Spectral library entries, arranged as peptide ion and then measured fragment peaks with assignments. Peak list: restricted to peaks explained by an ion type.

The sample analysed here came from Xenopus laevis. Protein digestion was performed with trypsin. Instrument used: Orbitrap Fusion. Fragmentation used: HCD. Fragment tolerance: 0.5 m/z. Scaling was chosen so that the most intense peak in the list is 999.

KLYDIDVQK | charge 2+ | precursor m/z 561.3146
• 129.1(999) <y1-H2O>
• 136.1(123) <immonium Y>
• 147.1(184) <y1>
• 257.2(143) <y2-H2O>
• 258.1(200) <y2-NH3>
• 275.1(178) <y2>
• 374.2(113) <y3>
• 489.2(141) <y4>
• 552.5(141) <parent-H2O(2+)>
• 602.3(93) <y5>
• 633.4(62) <b5>
• 700.3(97) <y6-NH3>
• 717.3(90) <y6>
• 748.3(124) <b6>
• 847.4(44) <b7>
• 880.4(275) <y7>
• 993.4(146) <y8>
• 994.4(97) <y8 iso1>
Reliability: 99%

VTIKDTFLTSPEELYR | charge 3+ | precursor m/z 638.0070
• 136.1(125) <immonium Y>
• 173.1(114) <a2>
• 175.1(129) <y1>
• 201.1(104) <b2>
• 338.3(59) <y2>
• 447.3(101) <y7(2+)>
• 451.2(97) <y3>
• 557.3(44) <b5>
• 580.2(223) <y4>
• 581.2(82) <y4 iso1>
• 605.2(96) <y15(3+)>
• 709.3(317) <y5>
• 710.3(106) <y5 iso1>
• 787.4(72) <b7-H2O>
• 805.4(334) <b7>
• 806.4(999) <y6>
• 807.4(380) <y6 iso1>
• 893.4(292) <y7>
• 894.4(136) <y7 iso1>
• 918.5(93) <b8>
• 919.4(65) <b8 iso1>
• 994.4(280) <y8>
• 995.4(146) <y8 iso1>
• 1107.6(28) <y9>
• 1237.6(20) <y10-NH3>
Reliability: 99%

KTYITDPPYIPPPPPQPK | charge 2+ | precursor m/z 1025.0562
• 129.2(234) <y1-H2O>
• 136.1(137) <immonium Y>
• 226.1(92) <y2-H2O>
• 244.2(281) <y2>
• 376.1(143) <b3-NH3>
• 469.2(84) <y4>
• 478.3(99) <a4>
• 506.4(141) <b4>
• 566.3(199) <y5>
• 607.2(105) <b5>
• 663.4(569) <y6>
• 722.4(753) <b6>
• 723.4(253) <b6 iso1>
• 760.4(335) <y7>
• 857.4(999) <y8>
• 858.5(358) <y8 iso1>
• 970.6(143) <y9>
• 1192.6(269) <b10>
• 1213.7(87) <y11-NH3>
• 1230.6(97) <y11>
• 1327.7(787) <y12>
• 1328.7(624) <y12 iso1>
Reliability: 99%